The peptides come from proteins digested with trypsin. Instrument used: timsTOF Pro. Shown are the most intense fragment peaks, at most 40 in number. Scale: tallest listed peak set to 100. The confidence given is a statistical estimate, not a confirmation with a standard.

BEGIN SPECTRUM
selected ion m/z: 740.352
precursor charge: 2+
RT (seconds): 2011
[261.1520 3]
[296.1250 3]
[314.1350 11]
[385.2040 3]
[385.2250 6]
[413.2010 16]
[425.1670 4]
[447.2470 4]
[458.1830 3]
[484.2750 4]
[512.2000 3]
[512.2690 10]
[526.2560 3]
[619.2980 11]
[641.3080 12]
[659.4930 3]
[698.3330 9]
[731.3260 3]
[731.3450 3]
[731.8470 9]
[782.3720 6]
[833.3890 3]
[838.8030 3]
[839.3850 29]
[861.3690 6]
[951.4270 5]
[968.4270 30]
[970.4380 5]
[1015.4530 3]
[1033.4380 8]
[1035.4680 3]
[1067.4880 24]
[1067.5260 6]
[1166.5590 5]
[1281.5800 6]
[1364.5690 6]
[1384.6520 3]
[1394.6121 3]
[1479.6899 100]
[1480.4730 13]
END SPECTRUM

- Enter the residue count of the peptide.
  Number of residues: 14.

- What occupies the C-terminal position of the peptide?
  Lysine, symbol K.

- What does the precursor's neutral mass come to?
  Taking the proton mass 1.00728 off the m/z and then multiplying by 2 gives 1478.689 Da.

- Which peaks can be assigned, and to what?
  261.1520 = y2 +NK; 447.2470 = y4 +VS; 619.2980 = y6 +GD; 782.3720 = y7 +Y; 839.3850 = y8 +G; 968.4270 = y9 +E; 1067.4880 = y10 +V; 1166.5590 = y11 +V; 1281.5800 = y12 +D; 314.1350 = b3 +PTD; 413.2010 = b4 +V; 512.2690 = b5 +V; 641.3080 = b6 +E; 698.3330 = b7 +G; 1033.4380 = b10 +YGD; 296.1250 = b3-H2O; 385.2040 = a4; 484.2750 = a5; 731.3450 = prec-H2O²⁺; 731.8470 = prec-NH3²⁺; 1479.6899 = prec

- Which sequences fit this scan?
  PTDVVEGYGDVSNK
Confidence in the match: 99%

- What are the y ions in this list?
  y2, y4, y6, y7, y8, y9, y10, y11 and y12.